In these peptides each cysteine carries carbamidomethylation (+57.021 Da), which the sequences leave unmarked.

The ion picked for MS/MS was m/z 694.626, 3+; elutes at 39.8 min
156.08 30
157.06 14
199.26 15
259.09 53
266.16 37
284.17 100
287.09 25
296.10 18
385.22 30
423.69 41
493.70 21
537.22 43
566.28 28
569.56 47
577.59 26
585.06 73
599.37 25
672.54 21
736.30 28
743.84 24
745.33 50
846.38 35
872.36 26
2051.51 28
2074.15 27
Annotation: y_2 284.17; a_2 259.09; y_6 745.33; b_8^2 537.22; y_7^2 423.69; y_2-H2O 266.16; y_7 846.38; y_3 385.22; b_6 872.36; b_2 287.09; y_12-NH3^2 743.84; b_7^2 493.70
Candidates, best first:
1) (ac)-DEYERHNSYTCEATHK | 90%
PTMs: acetylation on the N-terminus
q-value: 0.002
Neutral mass: 2080.856 Da
Residues whose order the peaks leave open: D1-E2, Y3-H6, C11-A13, H15-K16

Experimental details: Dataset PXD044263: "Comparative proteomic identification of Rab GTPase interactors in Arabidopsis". Sample organism: Arabidopsis thaliana. Sample conditions: strain: Col-0; material: roots; treatment: naphthyl acetic acid; dose: 5 µM; time: 3 days after treatment (17 days growth); medium: 0.3x Murashige and Skoog, 1% sucrose, liquid; extract: anti-GFP co-immunoprecipitation of crosslinked microsomes. The protease here was trypsin. The instrument was Q Exactive.